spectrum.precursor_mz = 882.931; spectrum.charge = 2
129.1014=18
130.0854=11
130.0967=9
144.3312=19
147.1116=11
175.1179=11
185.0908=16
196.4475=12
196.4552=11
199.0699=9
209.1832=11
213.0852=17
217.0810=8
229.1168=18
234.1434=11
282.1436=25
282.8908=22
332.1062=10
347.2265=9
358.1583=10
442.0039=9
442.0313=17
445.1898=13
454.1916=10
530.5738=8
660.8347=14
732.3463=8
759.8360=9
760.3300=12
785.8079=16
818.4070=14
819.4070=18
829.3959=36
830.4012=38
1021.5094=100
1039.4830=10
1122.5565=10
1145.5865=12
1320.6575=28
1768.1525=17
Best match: LDESPTTPSSTSSQLSK
Probability: 0.99
Other possibilities: none close
PTMs: none
Theoretical neutral mass: 1763.8425 Da
Matched intensity: 39%
Bond coverage: 8 of 16
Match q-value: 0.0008
Organism: Sparus aurata
Precursor neutral mass: 1763.847 Da
Order taken from the database: L1-D2, P5-T6, P8-Q14
Interpreted peaks: [(129.1014, "y(1)-H2O"), (130.0854, "y(1)-NH3"), (147.1116, "y(1)"), (229.1168, "b(2)"), (234.1434, "y(2)"), (332.1062, "int. DES"), (347.2265, "y(3)"), (358.1583, "b(3)"), (445.1898, "b(4)"), (660.8347, "y(13)++"), (1021.5094, "y(10)"), (1122.5565, "y(11)"), (1320.6575, "y(13)")]

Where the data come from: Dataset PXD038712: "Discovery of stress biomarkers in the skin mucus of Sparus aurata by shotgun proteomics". The sample comes from Sparus aurata. Conditions of this sample: material: skin mucus; treatment: hypoxia. Enzyme: trypsin. Instrument: Q Exactive.